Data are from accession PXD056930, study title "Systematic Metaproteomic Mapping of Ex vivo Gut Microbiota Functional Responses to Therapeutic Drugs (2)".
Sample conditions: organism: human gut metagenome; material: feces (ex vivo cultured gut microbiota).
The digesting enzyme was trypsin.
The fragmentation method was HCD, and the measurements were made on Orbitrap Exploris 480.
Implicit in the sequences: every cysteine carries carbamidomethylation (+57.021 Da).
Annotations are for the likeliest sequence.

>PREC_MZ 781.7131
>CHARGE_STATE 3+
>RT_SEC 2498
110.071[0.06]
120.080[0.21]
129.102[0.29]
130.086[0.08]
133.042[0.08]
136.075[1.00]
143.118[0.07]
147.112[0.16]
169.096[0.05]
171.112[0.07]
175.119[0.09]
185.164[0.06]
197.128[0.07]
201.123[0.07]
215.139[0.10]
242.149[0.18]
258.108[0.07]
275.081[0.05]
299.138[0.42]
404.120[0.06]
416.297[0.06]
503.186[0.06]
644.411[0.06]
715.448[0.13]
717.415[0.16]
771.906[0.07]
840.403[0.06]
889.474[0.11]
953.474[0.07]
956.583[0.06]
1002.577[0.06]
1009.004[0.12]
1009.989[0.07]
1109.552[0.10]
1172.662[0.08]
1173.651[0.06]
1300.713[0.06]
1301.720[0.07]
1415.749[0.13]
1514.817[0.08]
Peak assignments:
  147.112 y1
  416.297 y3
  644.411 y5
  715.448 y6
  956.583 y8
  1172.662 y10
  1300.713 y11
  1415.749 y12
  1514.817 y13
  1009.004 y18(2+)
  129.102 y1-18
  130.086 y1-17
  299.138 a2
  242.149 int(QI)
  258.108 int(EQ)
  275.081 int(GGC)
  404.120 int(GGCE)
  133.042 Imm-C(cam)
  136.075 Imm-Y
  1301.720 y11 13C
Plausible peptides:
1. YYGGCEVVDQSEQIAIDRLK - 0.99
Mods: only the fixed ones | Chemical formula: C101H159N27O35S | Precursor error: -1.6 ppm | Cleavages seen: 10 of 19 | Order not fixed by the main ion series: G3-V7, S11-E12, Q13-I14, I16-D17, R18-L19